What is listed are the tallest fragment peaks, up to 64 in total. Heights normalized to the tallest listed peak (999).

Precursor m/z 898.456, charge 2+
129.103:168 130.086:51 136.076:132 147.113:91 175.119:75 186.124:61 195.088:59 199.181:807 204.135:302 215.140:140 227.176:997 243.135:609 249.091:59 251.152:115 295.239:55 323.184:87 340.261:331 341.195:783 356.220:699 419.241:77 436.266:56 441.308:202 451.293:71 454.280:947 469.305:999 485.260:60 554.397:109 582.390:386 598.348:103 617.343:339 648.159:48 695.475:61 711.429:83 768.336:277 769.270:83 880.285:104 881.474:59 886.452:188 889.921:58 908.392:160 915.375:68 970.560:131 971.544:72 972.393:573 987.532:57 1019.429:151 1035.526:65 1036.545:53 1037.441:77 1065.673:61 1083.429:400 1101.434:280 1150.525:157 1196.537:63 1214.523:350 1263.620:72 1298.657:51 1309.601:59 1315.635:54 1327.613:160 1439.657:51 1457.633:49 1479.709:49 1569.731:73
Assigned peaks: y1-H2O = 129.103, y1-NH3 = 130.086, Imm-Y = 136.076, y1 = 147.113, y2-H2O = 186.124, int HG = 195.088, a2 = 199.181, y2 = 204.135, int LE-CO = 215.140, b2 = 227.176, int LE = 243.135, int LH = 251.152, y3-H2O = 323.184, b3 = 340.261, y3 = 341.195, int ILE = 356.220, y4-H2O = 436.266, a4 = 441.308, b4-H2O = 451.293, y4 = 454.280, b4 = 469.305, int EIIE = 485.260, a5 = 554.397, b5 = 582.390, y5 = 617.343, b6 = 695.475, y6 = 768.336, y8-CH4SO = 908.392, y7 = 915.375, y8 = 972.393, y9-CH4SO = 1037.441, y9-H2O = 1083.429, y9 = 1101.434, y10-CH4SO = 1150.525, y10 = 1214.523, y11-H2O = 1309.601, y11 = 1327.613, y13 = 1569.731
Sequence: IILEIIEGM[Oxidation]C[Trioxidation]YLHGK
Match confidence: 90%
Calculated monoisotopic mass: 1794.8896 Da | Share of listed intensity explained: 85% | Backbone bonds with an ion: 13 of 14 | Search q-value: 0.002 | Taxon: Homo sapiens | Order taken from the database: none

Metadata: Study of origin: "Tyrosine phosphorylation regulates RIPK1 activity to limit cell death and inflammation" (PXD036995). Sample organism: Homo sapiens. Experimental condition: strain: HEK293T; material: cells; genotype: overexpression of Flag-tagged human RIPK1; treatment: anti-Flag pull-down of Flag-RIPK1; extract: anti-Flag immunoprecipitate, in-gel tryptic digest. Digestion was done with trypsin. Spectra were recorded on Orbitrap Fusion using HCD fragmentation.